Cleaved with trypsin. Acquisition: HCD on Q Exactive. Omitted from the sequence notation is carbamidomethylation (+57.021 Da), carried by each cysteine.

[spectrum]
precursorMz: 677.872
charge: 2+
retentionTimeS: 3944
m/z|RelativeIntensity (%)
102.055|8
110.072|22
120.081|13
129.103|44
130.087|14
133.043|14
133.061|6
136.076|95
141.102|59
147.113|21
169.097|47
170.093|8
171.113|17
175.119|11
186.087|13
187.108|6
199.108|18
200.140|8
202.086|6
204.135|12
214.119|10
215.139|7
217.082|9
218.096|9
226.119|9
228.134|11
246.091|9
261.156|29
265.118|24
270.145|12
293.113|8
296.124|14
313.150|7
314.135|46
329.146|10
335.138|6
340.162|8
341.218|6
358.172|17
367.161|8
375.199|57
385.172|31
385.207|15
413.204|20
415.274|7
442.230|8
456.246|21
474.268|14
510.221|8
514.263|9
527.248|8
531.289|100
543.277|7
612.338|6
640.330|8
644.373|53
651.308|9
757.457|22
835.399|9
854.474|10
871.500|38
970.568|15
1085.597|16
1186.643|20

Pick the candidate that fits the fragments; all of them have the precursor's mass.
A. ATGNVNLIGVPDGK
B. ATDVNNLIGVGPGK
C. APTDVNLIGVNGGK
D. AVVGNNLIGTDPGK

The peptide is APTDVNLIGVNGGK (C). b and y ions with a match: 2 for A, 2 for B, 15 for C and 4 for D.

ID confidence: secure
Peak identities:
| m/z | ion |
|---|---|
| 147.11 | y1 |
| 204.14 | y2 |
| 261.16 | y3 |
| 375.20 | y4 |
| 474.27 | y5 |
| 531.29 | y6 |
| 644.37 | y7 |
| 757.46 | y8 |
| 871.50 | y9 |
| 970.57 | y10 |
| 1085.60 | y11 |
| 1186.64 | y12 |
| 169.10 | b2 |
| 270.15 | b3 |
| 385.17 | b4 |
| 129.10 | y1-H2O |
| 130.09 | y1-NH3 |
| 187.11 | y2-NH3 |
| 358.17 | y4-NH3 |
| 514.26 | y6-NH3 |
| 854.47 | y9-NH3 |
| 367.16 | b4-H2O |
| 141.10 | a2 |
| 171.11 | int. IG |
| 199.11 | int. PT |
| 200.14 | int. NL-CO |
| 214.12 | int. VN |
| 217.08 | int. TD |
| 228.13 | int. NL |
| 296.12 | int. PTD-H2O |
| 314.14 | int. PTD |
| 329.15 | int. DVN |
| 341.22 | int. NLI |
| 413.20 | int. PTDV |
| 442.23 | int. DVNL |
| 527.25 | int. PTDVN |
| 640.33 | int. PTDVNL |